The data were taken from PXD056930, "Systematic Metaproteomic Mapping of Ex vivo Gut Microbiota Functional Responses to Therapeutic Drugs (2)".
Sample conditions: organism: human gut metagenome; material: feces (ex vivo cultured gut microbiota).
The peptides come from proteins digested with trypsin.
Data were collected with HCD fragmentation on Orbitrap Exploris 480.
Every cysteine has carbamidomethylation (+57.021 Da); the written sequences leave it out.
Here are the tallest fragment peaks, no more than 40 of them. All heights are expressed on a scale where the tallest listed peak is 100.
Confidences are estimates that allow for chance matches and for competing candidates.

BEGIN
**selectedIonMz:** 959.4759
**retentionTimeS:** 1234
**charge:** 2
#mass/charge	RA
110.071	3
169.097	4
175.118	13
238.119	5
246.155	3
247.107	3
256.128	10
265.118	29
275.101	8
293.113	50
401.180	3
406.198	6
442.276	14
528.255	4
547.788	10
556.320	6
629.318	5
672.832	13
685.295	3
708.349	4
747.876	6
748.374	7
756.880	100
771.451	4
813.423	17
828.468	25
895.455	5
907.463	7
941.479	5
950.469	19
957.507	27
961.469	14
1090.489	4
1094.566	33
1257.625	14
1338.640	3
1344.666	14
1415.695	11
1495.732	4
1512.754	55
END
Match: EYLPASYHEGSKNPVAR (firm)
Modified residues: none
Mass error: -0.4 ppm
Bonds covered: 13 of 16
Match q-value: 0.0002
Ion assignments: [(110.071, "Imm-H"), (169.097, "internal-PA"), (175.118, "y1"), (238.119, "internal-PAS-H2O"), (246.155, "y2"), (256.128, "internal-PAS"), (265.118, "a2"), (275.101, "b2-H2O"), (293.113, "b2"), (406.198, "b3"), (442.276, "y4"), (547.788, "y10^2"), (556.320, "y5"), (629.318, "y11^2"), (672.832, "y12^2"), (685.295, "internal-PASYHE"), (708.349, "y13^2"), (747.876, "y14-H2O^2"), (748.374, "y14-NH3^2"), (756.880, "y14^2"), (771.451, "y7"), (813.423, "y15^2"), (828.468, "y8"), (950.469, "precursor-H2O^2"), (957.507, "y9"), (1090.489, "b9"), (1094.566, "y10"), (1257.625, "y11"), (1344.666, "y12"), (1415.695, "y13"), (1495.732, "y14-NH3"), (1512.754, "y14")]